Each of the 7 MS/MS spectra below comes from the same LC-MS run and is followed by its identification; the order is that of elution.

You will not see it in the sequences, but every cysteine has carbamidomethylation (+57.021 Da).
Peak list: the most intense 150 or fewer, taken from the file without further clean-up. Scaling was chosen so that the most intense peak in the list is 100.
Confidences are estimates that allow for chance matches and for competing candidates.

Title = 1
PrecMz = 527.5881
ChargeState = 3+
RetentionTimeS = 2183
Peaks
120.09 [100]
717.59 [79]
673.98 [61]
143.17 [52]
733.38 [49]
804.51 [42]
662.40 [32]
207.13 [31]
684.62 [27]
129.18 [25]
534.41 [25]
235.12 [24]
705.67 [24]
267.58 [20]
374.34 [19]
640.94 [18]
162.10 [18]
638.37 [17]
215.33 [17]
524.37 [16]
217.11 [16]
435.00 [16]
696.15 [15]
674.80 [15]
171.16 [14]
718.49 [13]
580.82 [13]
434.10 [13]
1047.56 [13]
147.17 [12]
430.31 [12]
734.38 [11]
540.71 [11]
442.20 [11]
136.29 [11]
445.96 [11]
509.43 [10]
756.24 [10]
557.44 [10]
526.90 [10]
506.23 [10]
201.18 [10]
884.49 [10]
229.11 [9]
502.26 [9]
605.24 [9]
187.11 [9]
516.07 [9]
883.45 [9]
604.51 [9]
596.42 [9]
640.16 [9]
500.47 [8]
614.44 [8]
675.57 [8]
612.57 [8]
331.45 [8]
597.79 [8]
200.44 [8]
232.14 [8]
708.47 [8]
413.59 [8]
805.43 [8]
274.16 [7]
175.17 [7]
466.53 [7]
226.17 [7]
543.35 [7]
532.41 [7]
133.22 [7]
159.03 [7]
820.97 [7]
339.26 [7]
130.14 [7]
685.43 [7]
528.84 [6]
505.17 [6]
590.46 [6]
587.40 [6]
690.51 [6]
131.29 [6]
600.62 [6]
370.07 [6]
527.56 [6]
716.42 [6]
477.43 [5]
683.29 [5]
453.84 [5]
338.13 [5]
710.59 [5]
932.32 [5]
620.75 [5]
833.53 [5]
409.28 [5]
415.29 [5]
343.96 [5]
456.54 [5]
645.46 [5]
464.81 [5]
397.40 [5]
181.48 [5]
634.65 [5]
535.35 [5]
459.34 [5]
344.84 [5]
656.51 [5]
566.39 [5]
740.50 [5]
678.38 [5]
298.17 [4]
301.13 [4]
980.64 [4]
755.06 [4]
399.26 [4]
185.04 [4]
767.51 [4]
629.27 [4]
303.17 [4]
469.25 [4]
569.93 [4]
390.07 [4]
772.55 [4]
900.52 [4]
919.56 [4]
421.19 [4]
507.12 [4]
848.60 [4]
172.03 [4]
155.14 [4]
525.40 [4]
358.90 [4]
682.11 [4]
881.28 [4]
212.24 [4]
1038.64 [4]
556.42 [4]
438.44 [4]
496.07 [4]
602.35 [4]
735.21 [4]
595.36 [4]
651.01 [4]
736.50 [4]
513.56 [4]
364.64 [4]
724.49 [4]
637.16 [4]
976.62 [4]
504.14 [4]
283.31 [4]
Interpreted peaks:
175.17,y1 +R
374.34,y4 +AAG
605.24,y6 +AC
662.40,y7 +G
733.38,y8 +A
804.51,y9 +A
580.82,y12^2+ +LDK
638.37,y13^2+ +D
673.98,y14^2+ +A
717.59,y15^2+ +S
235.12,b2 +FS
421.19,b4 +AD
848.60,b8
919.56,b9 +A
976.62,b10 +G
604.51,b12^2+ +AC
640.16,b13^2+ +A
207.13,a2
524.37,y11^2+ or b11^2+
534.41,b5 or y5
1047.56,y11 or b11
120.09,imm. F
734.38,y8 iso1
805.43,y9 iso1
Best candidate: FSADLDKAAGACAAGR
ID confidence: high, 99%
PTMs: only the fixed ones; Elemental formula: C65H105N21O23S; Monoisotopic mass: 1579.7413 Da; Precursor mass error: +0.7 ppm; Bond coverage: 11 of 15; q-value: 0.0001

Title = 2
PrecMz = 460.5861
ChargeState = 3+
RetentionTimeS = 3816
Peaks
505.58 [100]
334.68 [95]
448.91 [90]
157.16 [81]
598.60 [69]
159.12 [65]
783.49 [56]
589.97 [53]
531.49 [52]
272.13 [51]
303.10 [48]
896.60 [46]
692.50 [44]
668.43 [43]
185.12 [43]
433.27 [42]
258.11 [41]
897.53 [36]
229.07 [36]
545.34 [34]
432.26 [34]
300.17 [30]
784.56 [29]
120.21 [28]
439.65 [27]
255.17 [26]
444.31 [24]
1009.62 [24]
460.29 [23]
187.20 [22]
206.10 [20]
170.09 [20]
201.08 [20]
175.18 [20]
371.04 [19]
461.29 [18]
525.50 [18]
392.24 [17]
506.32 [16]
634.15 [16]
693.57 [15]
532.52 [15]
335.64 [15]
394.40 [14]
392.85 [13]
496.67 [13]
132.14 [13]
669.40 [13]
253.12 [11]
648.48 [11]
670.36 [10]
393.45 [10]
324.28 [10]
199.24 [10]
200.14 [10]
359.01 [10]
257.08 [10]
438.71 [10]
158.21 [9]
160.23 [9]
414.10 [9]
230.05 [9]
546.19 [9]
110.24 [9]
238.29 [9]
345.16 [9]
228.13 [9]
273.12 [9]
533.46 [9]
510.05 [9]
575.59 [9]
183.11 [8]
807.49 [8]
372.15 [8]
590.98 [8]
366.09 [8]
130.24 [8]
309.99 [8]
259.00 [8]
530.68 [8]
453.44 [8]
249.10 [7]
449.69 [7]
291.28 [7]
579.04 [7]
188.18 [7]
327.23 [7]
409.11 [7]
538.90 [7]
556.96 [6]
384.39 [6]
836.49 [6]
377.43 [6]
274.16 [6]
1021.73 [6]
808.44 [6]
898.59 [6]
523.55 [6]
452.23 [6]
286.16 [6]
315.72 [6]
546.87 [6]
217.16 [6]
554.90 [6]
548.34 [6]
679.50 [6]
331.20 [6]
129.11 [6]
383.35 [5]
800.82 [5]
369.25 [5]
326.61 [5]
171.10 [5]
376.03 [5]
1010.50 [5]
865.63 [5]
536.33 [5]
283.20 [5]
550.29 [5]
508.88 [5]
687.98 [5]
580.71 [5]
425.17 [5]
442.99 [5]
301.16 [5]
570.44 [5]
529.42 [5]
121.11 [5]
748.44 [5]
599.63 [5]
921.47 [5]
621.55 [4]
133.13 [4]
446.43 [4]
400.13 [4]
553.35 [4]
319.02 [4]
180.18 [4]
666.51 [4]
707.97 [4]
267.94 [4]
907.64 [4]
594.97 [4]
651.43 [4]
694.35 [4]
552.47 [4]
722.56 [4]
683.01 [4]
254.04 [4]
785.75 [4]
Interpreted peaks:
175.18,y1 +R
303.10,y3 +GA
432.26,y4 +E
531.49,y5 +V
668.43,y6 +H
334.68,y6^2+
783.49,y7 +D
392.24,y7^2+
896.60,y8 +L
448.91,y8^2+
1009.62,y9 +L
505.58,y9^2+
598.60,y10^2+ +W
634.15,y11^2+ +A
185.12,b2 +LA
228.13,y2-H2O
157.16,a2 or y1-H2O
110.24,imm. H
159.12,imm. W
532.52,y5 iso1
669.40,y6 iso1
784.56,y7 iso1
1010.50,y9 iso1
Best candidate: LAWLLDHVEGAR
ID confidence: high, 99%
PTMs: none; Elemental formula: C63H98N18O17; Monoisotopic mass: 1378.7357 Da; Precursor mass error: +0.5 ppm; Bond coverage: 10 of 11; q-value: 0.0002

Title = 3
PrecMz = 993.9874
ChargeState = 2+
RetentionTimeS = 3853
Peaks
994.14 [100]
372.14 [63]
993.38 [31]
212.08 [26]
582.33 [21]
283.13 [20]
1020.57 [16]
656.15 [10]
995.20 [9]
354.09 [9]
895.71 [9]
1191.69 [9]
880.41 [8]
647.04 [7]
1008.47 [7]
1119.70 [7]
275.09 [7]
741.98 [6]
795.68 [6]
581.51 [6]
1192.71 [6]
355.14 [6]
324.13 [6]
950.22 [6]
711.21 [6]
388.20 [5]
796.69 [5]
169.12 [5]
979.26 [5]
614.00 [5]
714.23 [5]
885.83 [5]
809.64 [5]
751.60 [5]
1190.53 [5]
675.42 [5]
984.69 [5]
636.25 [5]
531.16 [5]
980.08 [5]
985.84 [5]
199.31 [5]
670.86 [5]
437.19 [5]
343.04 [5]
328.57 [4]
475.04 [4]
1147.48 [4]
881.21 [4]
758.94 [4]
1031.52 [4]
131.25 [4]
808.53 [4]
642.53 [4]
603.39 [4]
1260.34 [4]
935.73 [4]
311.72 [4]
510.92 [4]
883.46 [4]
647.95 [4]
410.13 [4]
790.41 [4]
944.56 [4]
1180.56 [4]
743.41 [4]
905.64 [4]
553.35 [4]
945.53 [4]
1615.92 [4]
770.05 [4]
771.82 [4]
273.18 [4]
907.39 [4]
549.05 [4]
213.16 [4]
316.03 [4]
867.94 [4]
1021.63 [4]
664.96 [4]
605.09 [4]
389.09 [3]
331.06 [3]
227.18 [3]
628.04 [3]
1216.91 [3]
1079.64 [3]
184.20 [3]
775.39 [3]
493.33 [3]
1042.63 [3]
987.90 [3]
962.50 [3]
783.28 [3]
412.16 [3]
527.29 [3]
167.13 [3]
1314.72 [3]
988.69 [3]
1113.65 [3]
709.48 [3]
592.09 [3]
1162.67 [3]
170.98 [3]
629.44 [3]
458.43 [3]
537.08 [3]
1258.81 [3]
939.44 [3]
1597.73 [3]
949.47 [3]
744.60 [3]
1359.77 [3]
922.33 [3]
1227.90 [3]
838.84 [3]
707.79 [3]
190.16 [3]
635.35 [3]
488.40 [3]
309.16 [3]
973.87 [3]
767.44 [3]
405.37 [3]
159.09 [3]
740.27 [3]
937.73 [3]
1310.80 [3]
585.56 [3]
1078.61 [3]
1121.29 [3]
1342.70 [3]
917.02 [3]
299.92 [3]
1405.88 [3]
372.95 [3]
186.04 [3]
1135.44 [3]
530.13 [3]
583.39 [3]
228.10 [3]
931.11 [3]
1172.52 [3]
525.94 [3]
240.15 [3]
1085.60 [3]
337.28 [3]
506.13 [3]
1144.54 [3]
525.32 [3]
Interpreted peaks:
275.09,y3 +NAA
372.14,y4 +P
582.33,y6 +PL
711.21,y7 +E
880.41,b9
1078.61,b11 +PT
354.09,y4-H2O
790.41,y8-H2O
636.25,b7-H2O
1597.73,b16-H2O
170.98,a2
372.95,y4 iso1
583.39,y6 iso1
Best candidate: TPEPGTAPEPTTPEPLPNAA
ID confidence: fairly high, 90%
PTMs: none; Elemental formula: C87H135N21O32; Monoisotopic mass: 1985.9582 Da; Precursor mass error: +1.0 ppm; Bond coverage: 6 of 19; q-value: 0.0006

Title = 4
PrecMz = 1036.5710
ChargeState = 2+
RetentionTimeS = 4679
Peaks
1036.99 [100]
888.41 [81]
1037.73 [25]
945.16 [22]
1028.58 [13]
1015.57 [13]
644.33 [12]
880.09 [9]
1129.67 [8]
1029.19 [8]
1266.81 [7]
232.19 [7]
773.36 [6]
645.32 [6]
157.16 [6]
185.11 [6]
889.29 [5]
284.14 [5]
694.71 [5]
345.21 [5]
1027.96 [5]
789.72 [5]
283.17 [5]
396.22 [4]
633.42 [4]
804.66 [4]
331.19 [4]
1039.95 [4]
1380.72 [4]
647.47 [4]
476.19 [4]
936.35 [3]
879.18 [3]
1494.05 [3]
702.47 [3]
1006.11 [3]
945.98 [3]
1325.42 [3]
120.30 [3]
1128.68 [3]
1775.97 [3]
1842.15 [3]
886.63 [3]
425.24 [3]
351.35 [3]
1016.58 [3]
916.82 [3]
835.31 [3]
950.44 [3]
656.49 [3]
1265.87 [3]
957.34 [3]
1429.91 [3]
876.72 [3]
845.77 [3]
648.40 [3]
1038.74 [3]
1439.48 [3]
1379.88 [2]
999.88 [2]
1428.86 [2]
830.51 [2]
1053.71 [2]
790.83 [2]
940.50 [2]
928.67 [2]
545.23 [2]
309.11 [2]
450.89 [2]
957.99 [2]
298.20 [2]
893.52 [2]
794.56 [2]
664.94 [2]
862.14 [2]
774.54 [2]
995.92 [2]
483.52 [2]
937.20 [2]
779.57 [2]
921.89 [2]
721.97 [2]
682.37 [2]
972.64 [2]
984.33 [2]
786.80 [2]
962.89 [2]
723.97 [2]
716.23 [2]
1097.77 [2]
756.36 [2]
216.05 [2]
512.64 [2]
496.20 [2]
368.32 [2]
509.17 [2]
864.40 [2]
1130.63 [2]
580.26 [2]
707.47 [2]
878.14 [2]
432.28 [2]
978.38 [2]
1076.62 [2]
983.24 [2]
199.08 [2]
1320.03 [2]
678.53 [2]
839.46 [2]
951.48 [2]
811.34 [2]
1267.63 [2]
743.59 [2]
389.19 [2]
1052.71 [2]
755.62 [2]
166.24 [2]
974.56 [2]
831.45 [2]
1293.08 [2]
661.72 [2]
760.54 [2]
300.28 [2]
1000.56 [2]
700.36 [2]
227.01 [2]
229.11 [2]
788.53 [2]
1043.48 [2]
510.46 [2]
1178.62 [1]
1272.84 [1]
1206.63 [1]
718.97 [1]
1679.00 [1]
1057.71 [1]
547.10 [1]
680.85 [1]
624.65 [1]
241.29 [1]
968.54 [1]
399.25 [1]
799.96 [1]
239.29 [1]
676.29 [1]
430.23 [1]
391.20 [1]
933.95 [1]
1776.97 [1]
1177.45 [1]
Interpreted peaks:
232.19,y2 +GR
345.21,y3 +I
644.33,y6 +PMA
773.36,y7 +E
1015.57,y9 +EL
1128.68,y10 +L
839.46,y15^2+
888.41,y16^2+ +P
185.11,b2 +AI
298.20,b3 +I
580.26,b6 +PAN
1428.86,b13
756.36,y7-NH3
645.32,y6 iso1
774.54,y7 iso1
1016.58,y9 iso1
1429.91,b13 iso1
Best candidate: AIIPANINHLELEPMAIGR
ID confidence: high, 99%
PTMs: none; Elemental formula: C92H154N26O26S; Monoisotopic mass: 2071.1248 Da; Precursor mass error: +1.3 ppm; Bond coverage: 10 of 18; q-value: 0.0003

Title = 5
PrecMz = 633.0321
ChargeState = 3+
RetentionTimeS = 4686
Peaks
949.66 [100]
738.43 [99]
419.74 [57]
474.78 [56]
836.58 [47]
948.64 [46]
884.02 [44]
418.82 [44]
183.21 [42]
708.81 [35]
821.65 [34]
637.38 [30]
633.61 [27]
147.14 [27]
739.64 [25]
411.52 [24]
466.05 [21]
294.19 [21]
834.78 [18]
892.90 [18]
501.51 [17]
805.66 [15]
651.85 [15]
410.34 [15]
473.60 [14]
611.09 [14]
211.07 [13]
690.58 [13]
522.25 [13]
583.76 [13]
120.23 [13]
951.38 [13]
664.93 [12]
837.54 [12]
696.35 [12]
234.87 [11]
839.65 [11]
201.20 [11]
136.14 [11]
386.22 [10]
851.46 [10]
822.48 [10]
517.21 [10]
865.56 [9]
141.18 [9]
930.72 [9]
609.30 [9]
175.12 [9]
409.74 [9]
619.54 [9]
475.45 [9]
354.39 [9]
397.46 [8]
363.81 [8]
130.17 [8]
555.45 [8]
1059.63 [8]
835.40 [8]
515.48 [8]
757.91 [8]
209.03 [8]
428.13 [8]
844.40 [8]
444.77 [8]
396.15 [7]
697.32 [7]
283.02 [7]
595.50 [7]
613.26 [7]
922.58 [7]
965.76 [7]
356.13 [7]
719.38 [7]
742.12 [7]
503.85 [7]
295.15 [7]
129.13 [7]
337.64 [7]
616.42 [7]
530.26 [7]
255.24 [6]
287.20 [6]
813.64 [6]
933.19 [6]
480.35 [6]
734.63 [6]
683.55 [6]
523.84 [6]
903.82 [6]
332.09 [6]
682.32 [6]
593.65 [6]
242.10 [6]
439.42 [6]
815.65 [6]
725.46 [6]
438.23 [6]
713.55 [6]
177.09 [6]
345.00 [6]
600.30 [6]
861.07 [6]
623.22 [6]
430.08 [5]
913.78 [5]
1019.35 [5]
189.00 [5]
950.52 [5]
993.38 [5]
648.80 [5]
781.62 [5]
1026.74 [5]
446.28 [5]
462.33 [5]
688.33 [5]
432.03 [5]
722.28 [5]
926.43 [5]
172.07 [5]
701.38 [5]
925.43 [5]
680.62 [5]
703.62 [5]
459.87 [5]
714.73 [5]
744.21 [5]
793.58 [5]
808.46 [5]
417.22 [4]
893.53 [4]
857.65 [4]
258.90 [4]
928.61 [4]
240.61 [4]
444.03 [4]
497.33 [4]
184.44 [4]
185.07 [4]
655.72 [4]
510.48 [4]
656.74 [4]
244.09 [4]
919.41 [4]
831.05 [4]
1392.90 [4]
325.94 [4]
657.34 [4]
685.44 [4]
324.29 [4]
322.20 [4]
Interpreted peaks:
147.14,y1 +K
294.19,y2 +F
637.38,y5 +VED
738.43,y6 +T
851.46,y7 +L
948.64,y8 +P
474.78,y8^2+
892.90,y15^2+
211.07,b2 +LP
324.29,b3 +I
480.35,b4 +R
821.65,b7 +VEL
411.52,b7^2+
949.66,b8 +Q
523.84,b9^2+ +P
129.13,y1-H2O
130.17,y1-NH3
1059.63,y9-NH3
690.58,b6-H2O
183.21,a2
120.23,imm. F
822.48,b7 iso1
950.52,b8 iso1
Best candidate: LPIRVELQPLTVEDFK
ID confidence: high, 99%
PTMs: none; Elemental formula: C88H145N21O25; Monoisotopic mass: 1896.0720 Da; Precursor mass error: +1.3 ppm; Bond coverage: 11 of 15; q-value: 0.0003

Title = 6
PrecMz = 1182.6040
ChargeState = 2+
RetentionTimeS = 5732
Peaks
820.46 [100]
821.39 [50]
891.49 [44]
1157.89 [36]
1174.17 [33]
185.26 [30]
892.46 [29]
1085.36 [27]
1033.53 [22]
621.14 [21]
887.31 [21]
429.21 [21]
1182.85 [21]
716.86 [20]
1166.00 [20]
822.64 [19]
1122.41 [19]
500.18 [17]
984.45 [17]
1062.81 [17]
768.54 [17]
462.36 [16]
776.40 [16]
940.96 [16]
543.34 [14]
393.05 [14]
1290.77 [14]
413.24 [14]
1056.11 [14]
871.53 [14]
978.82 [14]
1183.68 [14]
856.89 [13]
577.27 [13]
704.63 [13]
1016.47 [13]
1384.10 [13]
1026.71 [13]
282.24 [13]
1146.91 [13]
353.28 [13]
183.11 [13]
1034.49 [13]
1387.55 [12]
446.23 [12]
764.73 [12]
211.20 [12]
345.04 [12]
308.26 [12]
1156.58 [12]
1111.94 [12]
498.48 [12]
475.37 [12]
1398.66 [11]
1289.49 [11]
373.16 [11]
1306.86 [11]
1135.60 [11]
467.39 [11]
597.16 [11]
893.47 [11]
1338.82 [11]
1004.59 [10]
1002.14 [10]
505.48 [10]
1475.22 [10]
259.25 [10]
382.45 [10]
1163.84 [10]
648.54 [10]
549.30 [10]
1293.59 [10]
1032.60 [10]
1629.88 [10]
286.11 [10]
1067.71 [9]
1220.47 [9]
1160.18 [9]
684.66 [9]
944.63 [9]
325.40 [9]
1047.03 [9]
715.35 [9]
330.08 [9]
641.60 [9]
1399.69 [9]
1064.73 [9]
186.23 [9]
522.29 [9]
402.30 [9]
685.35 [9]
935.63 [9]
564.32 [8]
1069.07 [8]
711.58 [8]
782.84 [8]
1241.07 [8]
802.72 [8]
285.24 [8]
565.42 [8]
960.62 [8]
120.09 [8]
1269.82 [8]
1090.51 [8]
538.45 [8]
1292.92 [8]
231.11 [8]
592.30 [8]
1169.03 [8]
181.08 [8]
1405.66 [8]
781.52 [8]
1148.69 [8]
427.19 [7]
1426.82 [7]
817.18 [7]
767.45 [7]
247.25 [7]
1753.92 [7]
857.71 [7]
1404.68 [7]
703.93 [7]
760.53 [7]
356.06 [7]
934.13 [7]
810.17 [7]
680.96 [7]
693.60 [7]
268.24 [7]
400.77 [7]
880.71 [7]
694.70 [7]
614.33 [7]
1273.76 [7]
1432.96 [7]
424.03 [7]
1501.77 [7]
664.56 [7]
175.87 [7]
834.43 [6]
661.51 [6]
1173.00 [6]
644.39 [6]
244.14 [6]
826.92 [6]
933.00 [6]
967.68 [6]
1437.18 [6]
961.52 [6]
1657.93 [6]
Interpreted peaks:
820.46,y7
891.49,y8 +A
1033.53,y10 +AA
1290.77,y12 +QE
1404.68,y13 +N
1090.51,y20^2+
185.26,b2 +AI
353.28,b4 +AP
760.53,b7 +LFF
960.62,b9 +SI
592.30,y5-NH3
1016.47,y10-NH3
1273.76,y12-NH3
120.09,imm. F
821.39,y7 iso1
892.46,y8 iso1
961.52,b9 iso1
1034.49,y10 iso1
1405.66,y13 iso1
Best candidate: AIAPLFFSINQEAAAPNTDAFR
ID confidence: fairly high, 90%
PTMs: none; Elemental formula: C108H162N28O32; Monoisotopic mass: 2363.1910 Da; Precursor mass error: +1.0 ppm; Bond coverage: 8 of 21; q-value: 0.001

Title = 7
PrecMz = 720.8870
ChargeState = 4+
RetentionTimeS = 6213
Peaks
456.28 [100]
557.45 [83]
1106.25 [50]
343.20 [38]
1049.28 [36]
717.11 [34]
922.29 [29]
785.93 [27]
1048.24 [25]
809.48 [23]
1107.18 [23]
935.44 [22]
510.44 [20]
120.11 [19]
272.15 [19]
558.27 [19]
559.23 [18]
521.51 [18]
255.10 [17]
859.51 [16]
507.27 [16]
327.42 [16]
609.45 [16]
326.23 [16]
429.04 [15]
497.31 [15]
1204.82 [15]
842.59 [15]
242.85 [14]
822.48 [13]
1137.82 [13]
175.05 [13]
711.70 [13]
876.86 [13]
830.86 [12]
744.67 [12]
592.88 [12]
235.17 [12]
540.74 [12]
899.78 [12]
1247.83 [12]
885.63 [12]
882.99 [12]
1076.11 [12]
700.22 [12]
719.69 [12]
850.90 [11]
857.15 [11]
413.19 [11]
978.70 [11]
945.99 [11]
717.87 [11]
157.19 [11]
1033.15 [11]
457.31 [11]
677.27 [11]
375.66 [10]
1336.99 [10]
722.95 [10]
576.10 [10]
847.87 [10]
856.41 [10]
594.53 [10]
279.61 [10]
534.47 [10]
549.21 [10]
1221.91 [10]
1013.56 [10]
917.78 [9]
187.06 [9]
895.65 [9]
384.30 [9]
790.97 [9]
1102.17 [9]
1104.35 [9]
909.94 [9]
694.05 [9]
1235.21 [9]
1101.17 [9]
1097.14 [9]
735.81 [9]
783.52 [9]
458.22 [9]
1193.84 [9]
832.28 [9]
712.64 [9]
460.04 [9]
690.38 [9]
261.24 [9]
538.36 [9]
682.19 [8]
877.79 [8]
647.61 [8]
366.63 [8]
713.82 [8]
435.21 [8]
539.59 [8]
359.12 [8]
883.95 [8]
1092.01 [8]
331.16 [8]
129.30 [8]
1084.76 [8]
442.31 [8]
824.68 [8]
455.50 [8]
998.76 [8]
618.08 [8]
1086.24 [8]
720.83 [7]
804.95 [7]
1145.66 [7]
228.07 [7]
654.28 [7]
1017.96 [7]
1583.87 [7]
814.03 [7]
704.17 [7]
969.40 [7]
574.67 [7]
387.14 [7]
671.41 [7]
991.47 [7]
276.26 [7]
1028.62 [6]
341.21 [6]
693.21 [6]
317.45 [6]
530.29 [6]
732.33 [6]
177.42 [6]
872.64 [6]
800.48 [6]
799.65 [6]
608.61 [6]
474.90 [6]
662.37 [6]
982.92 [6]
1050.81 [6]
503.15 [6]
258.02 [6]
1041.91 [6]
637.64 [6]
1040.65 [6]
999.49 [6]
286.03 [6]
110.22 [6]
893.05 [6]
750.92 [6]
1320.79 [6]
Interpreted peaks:
175.05,y1 +R
272.15,y2 +P
343.20,y3 +A
456.28,y4 +L
557.45,y5 +T
1041.91,y18^2+
1247.83,y21^2+ +FQH
387.14,b4
662.37,b6 +FQ
538.36,b9^2+ +HFE
717.11,b12^2+ +LFP
885.63,b15^2+ +HLS
991.47,b17^2+ +VL
1049.28,b18^2+ +D
1106.25,b19^2+ +N
255.10,y2-NH3
157.19,b2 or y1-H2O
110.22,imm. H
120.11,imm. F
457.31,y4 iso1
558.27,y5 iso1
Best candidate: VGMVFQHFELFPHLSVLDNLTLAPR
ID confidence: high, 99%
PTMs: none; Elemental formula: C135H206N34O34S; Monoisotopic mass: 2879.5156 Da; Precursor mass error: +1.1 ppm; Bond coverage: 14 of 24; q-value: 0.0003

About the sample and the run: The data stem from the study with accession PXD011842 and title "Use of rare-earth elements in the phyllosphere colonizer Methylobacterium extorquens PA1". Derived from Methylorubrum extorquens PA1. The study examines how rare-earth elements such as La3+ regulate methanol dehydrogenases and other proteins in the phyllosphere bacterium Methylobacterium extorquens PA1. Proteomes of bacteria recovered from Arabidopsis thaliana leaves (in planta) were compared with those of bacteria grown on plates, and La3+-regulated proteins were identified in defined media. Experimental condition: strain: PA1; material: bacterial cells. Digestion of the proteins employed trypsin. Instrument used: Orbitrap Fusion. Fragmentation used: HCD. Fragment m/z values are accurate only to about 0.5.